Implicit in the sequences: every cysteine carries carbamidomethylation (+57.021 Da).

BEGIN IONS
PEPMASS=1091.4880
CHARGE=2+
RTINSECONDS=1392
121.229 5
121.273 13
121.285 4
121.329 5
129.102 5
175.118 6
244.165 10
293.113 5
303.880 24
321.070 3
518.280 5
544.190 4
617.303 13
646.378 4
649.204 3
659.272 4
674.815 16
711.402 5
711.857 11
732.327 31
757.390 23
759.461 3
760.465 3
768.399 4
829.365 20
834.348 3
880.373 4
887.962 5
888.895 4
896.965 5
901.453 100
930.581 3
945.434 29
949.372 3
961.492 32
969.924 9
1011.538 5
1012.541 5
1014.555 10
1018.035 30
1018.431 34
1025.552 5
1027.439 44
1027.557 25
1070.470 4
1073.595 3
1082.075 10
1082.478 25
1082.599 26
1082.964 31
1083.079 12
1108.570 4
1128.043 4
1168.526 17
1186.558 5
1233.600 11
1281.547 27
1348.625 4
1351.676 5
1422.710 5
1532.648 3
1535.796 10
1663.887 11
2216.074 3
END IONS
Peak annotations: 711.402 [y5] | 1233.600 [y9] | 617.303 [y9^2] | 1348.625 [y10 +D] | 674.815 [y10^2] | 732.327 [y11^2 +D] | 888.895 [y14^2 +PTD] | 945.434 [y15^2 +L] | 293.113 [b2 +YE] | 834.348 [b7] | 949.372 [b8 +D] | 1018.431 [b16^2] | 129.102 [y1-H2O] | 880.373 [y14-NH3^2] | 1082.478 [precursor-H2O^2] | 1082.964 [precursor-NH3^2] | 544.190 [internal-PTDDD]
Best hit: YELPTDDDTYEEHRRDK (90%)
Mods: none
Monoisotopic mass: 2180.9611 Da
Precursor mass error: +0.2 ppm
Backbone bonds with an ion: 7 of 16
Measured neutral mass: 2180.961 Da
Residues the ladder does not order: Y1-E2, P4-D6, T9-E12, H13-D16

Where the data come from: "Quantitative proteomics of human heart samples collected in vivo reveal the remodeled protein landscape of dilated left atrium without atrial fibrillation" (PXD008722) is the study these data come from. The sample material stems from Homo sapiens. Recorded for this sample: material: right atrium biopsy; clinical group: mitral valve regurgitation; fraction: 9. Proteins were subjected to digestion with trypsin. Mass spectrometer Q Exactive, fragmentation HCD.